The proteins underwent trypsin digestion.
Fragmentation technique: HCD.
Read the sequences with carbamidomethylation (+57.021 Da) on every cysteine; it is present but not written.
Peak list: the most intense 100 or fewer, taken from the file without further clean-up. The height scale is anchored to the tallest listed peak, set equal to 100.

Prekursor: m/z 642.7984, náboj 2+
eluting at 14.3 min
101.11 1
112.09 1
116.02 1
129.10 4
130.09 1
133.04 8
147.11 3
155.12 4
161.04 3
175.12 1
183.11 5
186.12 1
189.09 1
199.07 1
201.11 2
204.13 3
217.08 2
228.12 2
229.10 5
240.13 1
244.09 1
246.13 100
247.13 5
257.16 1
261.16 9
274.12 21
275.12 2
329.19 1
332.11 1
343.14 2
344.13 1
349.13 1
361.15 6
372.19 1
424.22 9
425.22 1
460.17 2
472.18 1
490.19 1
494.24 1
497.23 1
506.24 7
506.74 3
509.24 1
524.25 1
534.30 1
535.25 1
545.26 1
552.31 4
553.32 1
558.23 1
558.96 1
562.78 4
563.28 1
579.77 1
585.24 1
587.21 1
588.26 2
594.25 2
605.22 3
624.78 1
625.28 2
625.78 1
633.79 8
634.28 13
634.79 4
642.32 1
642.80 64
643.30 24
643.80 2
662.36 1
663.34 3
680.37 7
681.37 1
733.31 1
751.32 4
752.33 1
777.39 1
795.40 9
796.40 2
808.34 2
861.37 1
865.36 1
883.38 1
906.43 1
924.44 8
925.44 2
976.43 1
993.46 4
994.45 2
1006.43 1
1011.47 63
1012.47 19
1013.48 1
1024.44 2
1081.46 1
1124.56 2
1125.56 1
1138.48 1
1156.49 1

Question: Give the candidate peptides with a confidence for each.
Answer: CISEDQKYGGK
Estimated confidence: 99%

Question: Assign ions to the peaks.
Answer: 147.11 [y1], 204.13 [y2], 261.16 [y3], 424.22 [y4], 552.31 [y5], 680.37 [y6], 795.40 [y7], 924.44 [y8], 1011.47 [y9], 506.24 [y9 2+], 1124.56 [y10], 562.78 [y10 2+], 274.12 [b2], 361.15 [b3], 490.19 [b4], 605.22 [b5], 861.37 [b7], 1024.44 [b8], 1081.46 [b9], 1138.48 [b10], 129.10 [y1-H2O], 130.09 [y1-NH3], 186.12 [y2-H2O], 663.34 [y6-NH3], 777.39 [y7-H2O], 906.43 [y8-H2O], 993.46 [y9-H2O], 497.23 [y9-H2O 2+], 343.14 [b3-H2O], 472.18 [b4-H2O], 587.21 [b5-H2O], 1006.43 [b8-H2O], 133.04 [a1], 246.13 [a2], 633.79 [precursor-H2O 2+], 634.28 [precursor-NH3 2+], 642.80 [precursor 2+], 189.09 [int. SE-CO], 199.07 [int. SE-H2O], 217.08 [int. SE], 244.09 [int. DQ], 257.16 [int. QK], 332.11 [int. SED], 372.19 [int. DQK], 460.17 [int. SEDQ], 535.25 [int. DQKY], 101.11 [K immonium], 247.13 [a2 M+1], 275.12 [b2 M+1], 425.22 [y4 M+1], 506.74 [y9 2+ M+1], 553.32 [y5 M+1], 563.28 [y10 2+ M+1], 634.79 [precursor-NH3 2+ M+1], 643.30 [precursor 2+ M+1], 643.80 [precursor 2+ M+2], 681.37 [y6 M+1], 796.40 [y7 M+1], 925.44 [y8 M+1], 1012.47 [y9 M+1], 1013.48 [y9 M+2], 1125.56 [y10 M+1]

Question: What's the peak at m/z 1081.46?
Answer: m/z 1081.46, ion b9, the first 9 residues (CISEDQKYG), charge 1+.

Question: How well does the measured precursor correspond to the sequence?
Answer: Theory gives m/z 642.7981; the error is then +0.5 ppm.

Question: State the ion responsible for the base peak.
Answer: That's a2 at m/z 246.13, in other words the first 2 residues (CI), charge 1+, minus CO.

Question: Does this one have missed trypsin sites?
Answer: Count: 1. Location: after K7.